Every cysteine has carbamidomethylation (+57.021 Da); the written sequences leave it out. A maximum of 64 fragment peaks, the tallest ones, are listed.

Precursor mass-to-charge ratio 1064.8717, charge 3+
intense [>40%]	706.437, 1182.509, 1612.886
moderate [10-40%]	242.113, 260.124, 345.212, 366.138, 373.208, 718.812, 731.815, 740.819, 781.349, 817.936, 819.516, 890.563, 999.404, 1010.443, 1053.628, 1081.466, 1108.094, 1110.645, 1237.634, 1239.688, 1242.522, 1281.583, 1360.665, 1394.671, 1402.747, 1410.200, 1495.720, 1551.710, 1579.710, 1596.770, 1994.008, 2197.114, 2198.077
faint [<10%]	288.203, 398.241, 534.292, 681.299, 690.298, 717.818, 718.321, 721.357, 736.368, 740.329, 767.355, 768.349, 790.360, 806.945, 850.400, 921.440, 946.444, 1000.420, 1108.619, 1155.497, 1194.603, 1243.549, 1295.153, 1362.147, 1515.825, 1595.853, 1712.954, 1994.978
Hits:
  HILIATGGRPAMPSIPGGEHAISSDGFFDLE | 0.15
  CGAKALVTM(ox)FERPPPLCLRCHTVGHIR | 0.10
Annotation (top candidate): b16 2+ = 806.945, y11-H2O = 1182.509, b14 = 1402.747, b15 = 1515.825, b16-NH3 = 1595.853, precursor 2+ = 1596.770, b16 = 1612.886

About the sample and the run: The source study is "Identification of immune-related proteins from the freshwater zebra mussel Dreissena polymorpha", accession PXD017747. The analysed material came from Dreissena polymorpha. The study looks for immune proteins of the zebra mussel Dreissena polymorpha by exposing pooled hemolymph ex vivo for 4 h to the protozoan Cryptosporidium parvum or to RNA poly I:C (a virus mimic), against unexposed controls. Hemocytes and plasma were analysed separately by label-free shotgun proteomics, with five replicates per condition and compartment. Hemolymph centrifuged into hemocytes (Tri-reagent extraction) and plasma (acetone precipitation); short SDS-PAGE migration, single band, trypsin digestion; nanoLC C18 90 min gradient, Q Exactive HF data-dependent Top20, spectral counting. Proteolysis was carried out with trypsin. The measurements were made on Q Exactive HF.